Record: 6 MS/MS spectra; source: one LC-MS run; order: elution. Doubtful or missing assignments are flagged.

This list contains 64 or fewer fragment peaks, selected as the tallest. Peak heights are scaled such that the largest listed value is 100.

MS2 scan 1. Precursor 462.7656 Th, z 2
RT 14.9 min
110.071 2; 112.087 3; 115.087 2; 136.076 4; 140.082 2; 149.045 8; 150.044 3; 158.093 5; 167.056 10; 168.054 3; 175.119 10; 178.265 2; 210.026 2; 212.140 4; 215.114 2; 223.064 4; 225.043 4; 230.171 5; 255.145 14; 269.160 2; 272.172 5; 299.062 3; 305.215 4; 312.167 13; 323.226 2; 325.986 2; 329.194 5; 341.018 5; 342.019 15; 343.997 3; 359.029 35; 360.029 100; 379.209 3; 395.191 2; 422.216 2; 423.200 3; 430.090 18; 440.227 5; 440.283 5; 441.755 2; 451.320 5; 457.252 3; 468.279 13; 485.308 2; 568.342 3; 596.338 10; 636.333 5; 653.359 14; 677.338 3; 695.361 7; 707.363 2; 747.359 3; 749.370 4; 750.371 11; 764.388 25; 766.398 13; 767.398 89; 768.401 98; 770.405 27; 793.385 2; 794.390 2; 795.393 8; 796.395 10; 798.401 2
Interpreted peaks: no ion series assigned
Matches: not identified
Neutral mass: 923.517 Da

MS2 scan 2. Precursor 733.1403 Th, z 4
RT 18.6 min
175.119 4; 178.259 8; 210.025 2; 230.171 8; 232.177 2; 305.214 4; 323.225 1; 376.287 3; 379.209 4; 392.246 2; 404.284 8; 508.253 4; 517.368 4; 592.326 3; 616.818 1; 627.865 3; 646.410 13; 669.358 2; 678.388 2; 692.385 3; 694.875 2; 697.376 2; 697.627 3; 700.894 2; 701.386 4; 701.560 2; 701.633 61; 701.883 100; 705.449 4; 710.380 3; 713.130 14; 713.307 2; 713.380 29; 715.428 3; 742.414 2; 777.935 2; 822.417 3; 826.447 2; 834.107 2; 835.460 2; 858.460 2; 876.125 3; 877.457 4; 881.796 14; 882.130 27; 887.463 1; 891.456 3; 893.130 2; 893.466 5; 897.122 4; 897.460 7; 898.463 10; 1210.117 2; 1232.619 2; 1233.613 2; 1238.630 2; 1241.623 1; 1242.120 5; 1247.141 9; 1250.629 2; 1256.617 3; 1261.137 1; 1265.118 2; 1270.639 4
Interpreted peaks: no ion series assigned
Matches: no confident match
Neutral mass: 2928.532 Da

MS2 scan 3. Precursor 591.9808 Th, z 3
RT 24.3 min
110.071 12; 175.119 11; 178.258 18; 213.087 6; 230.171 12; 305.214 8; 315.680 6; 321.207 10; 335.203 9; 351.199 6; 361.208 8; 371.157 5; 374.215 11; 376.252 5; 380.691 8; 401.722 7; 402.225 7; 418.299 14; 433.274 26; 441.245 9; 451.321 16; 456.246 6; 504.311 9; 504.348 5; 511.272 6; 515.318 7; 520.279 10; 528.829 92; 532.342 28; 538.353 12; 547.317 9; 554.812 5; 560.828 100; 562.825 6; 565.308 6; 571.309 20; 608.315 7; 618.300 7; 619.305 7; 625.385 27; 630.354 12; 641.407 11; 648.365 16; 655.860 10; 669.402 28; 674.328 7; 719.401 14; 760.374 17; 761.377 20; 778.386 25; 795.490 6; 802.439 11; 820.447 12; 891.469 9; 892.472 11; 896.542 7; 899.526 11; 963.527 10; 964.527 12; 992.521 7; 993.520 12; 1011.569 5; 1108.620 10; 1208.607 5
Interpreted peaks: no ion series assigned
Matches: unknown
Neutral mass: 1772.921 Da

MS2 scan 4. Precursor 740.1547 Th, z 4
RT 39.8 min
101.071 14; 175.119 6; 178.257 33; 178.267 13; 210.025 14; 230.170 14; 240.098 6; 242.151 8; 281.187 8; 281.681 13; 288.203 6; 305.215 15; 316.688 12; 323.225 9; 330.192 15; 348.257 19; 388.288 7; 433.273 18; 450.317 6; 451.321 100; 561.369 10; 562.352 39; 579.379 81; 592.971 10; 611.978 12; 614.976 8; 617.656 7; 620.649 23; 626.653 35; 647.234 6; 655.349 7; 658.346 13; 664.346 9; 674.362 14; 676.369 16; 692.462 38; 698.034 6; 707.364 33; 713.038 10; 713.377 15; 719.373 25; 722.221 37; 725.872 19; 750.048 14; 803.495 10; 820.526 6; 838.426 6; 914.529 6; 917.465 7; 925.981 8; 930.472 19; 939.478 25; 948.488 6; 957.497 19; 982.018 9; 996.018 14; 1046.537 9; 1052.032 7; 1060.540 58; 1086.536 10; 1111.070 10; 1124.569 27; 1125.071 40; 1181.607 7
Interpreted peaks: no ion series assigned
Matches: not identified
Neutral mass: 2956.590 Da

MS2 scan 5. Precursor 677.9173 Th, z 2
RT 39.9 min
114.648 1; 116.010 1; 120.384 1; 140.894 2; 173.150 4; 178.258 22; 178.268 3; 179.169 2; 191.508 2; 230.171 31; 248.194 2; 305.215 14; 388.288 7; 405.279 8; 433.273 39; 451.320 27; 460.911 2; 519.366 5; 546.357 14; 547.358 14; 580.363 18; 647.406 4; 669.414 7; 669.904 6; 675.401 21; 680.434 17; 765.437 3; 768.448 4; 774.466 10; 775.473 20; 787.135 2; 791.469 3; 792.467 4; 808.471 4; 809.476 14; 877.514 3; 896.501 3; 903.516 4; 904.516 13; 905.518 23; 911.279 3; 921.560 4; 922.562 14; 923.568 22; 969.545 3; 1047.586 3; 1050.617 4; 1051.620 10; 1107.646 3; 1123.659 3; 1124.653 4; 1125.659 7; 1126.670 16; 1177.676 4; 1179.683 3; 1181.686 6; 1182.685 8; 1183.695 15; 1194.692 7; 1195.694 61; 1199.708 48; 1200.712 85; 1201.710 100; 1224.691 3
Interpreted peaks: no ion series assigned
Matches: no reliable match
Neutral mass: 1353.820 Da

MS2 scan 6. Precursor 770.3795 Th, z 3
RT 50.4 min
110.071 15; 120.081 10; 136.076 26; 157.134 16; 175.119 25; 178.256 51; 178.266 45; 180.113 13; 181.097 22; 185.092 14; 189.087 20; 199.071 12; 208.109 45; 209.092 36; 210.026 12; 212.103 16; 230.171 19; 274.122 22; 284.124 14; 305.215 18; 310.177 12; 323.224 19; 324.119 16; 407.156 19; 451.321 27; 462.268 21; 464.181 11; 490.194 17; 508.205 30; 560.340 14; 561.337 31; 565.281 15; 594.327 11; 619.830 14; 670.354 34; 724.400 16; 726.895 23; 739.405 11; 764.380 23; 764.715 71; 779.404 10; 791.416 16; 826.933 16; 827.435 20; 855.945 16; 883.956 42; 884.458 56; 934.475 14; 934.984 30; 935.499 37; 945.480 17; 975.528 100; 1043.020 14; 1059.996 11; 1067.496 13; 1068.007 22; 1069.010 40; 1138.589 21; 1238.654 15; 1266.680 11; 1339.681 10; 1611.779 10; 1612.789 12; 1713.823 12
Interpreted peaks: no ion series assigned
Matches: no confident match
Neutral mass: 2308.117 Da

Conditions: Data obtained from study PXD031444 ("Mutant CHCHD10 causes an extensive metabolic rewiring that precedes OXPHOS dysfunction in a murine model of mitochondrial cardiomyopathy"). Taxonomy: Mus musculus. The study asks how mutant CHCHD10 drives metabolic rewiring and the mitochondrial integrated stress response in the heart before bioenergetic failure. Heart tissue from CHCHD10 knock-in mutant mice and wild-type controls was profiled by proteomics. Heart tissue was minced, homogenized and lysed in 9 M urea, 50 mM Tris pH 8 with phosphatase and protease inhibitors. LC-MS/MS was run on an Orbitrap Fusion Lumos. Sample conditions: material: heart. Digestion enzyme: trypsin. Fragmentation was carried out by HCD, with Orbitrap Fusion Lumos as the instrument.